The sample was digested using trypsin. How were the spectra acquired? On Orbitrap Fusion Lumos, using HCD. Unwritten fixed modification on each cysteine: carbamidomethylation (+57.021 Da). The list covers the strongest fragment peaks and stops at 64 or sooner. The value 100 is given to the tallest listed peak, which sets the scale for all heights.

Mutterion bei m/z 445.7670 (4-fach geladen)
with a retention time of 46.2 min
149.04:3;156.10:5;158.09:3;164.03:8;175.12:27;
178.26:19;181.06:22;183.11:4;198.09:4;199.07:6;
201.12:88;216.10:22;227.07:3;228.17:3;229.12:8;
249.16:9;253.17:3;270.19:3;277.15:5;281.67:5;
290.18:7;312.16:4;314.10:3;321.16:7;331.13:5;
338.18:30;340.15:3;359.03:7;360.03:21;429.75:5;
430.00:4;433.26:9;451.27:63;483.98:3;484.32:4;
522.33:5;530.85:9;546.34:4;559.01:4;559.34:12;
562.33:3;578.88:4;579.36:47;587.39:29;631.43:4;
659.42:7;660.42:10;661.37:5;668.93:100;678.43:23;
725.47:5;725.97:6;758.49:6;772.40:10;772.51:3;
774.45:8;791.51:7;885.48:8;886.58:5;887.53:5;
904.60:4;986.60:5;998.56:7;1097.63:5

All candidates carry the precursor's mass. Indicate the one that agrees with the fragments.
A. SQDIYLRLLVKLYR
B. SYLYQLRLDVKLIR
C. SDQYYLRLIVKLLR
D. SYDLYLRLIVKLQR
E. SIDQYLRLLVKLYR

A, peptide SQDIYLRLLVKLYR. Matched b and y ions per candidate: 16 for A, 1 for B, 4 for C, 1 for D and 12 for E.

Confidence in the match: very strong, 99%
Peak annotations: y1-17 158.09, y1 175.12, b2-18 198.09, b2-17 199.07, internal-DI-28 201.12, b2 216.10, internal-VK 228.17, internal-DI 229.12, internal-IY-28 249.16, internal-LR 270.19, internal-IY 277.15, y4-17(2+) 281.67, y4(2+) 290.18, b3-17 314.10, y2-17 321.16, b3 331.13, y2 338.18, y3-18 433.26, y3 451.27, y11(3+) 483.98, y11(3+) M+1 484.32, y12(3+) 522.33, y8(2+) 530.85, internal-IYLR 546.34, y4-17 562.33, y9-17(2+) 578.88, y4 579.36, y9(2+) 587.39, y10-17(2+) 660.42, y10(2+) 668.93, y5 678.43, y11(2+) 725.47, y11(2+) M+1 725.97, y6 791.51, y7 904.60